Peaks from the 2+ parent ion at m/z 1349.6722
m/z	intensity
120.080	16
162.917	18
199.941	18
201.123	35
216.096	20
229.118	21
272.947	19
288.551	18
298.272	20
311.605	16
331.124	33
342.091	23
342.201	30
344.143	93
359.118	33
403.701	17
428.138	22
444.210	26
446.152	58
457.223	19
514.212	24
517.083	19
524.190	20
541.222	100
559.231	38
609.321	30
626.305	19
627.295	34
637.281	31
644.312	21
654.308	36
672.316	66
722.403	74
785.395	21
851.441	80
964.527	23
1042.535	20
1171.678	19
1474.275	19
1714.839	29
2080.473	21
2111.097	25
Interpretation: LSQDDLLAQFEEMTLIELSEFVK (prob. 0.90)
Mods: none; Elemental formula: C121H192N26O41S; Error: -5.9 ppm; Intensity explained: 67%; Source protein: Large ribosomal subunit protein bL12 (rplL, P41102); Protein's organism: Streptomyces coelicolor; Precursor neutral mass: 2697.330 Da
Marked peaks:
- y5, 609.321
- y6, 722.403
- y7, 851.441
- y8, 964.527
- y14, 1714.839
- b2, 201.123
- b4, 444.210
- b5, 559.231
- b6, 672.316
- b7, 785.395
- b5-H2O, 541.222
- b6-H2O, 654.308
- internal SQ, 216.096
- internal DL, 229.118
- internal SQD, 331.124
- internal DLL, 342.201
- internal DDL, 344.143
- internal QDD, 359.118
- internal SQDD, 446.152
- internal DDLL, 457.223
- imm(F), 120.080

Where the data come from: Sampled organism(s): Streptomyces coelicolor A3(2). The sample: strain: A3(2); material: 70S ribosome fraction; genotype: wblC deletion mutant; treatment: tetracycline; dose: 0.25 µg/ml; time: 2 h. The proteins had been digested by trypsin. The measurements used Q Exactive as the mass spectrometer and HCD for fragmentation.